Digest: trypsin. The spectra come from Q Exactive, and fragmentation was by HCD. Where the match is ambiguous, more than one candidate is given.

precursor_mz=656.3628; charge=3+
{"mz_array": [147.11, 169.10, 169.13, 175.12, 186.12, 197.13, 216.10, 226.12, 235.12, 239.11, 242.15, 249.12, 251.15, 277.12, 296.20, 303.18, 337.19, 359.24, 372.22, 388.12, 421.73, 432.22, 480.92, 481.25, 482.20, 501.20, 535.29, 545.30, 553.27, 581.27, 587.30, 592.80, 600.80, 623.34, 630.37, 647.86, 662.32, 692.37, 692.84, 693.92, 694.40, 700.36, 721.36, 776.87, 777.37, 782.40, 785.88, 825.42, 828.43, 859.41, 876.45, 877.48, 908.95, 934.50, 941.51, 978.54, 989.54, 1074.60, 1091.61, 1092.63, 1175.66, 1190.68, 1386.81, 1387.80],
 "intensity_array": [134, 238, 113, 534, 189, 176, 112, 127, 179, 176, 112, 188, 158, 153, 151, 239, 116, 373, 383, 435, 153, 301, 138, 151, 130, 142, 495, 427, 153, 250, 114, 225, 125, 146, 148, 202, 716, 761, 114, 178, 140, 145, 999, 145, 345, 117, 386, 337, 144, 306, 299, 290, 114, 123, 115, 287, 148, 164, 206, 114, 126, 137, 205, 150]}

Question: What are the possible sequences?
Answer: VSQEHPVVLTK(cam)FIEGAR
Reliability: probable

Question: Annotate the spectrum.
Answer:
169.10,b2-H2O
175.12,y1
296.20,int PVV
303.18,y3
432.22,y4
481.25,y8-NH3++
482.20,int SQEH
545.30,y5
553.27,a5
581.27,b5
623.34,y16+++
692.37,y6
693.92,y12++
876.45,b8
877.48,y7
934.50,y16++
978.54,y8
989.54,b9
1074.60,y9-NH3
1091.61,y9
1190.68,y10
1386.81,y12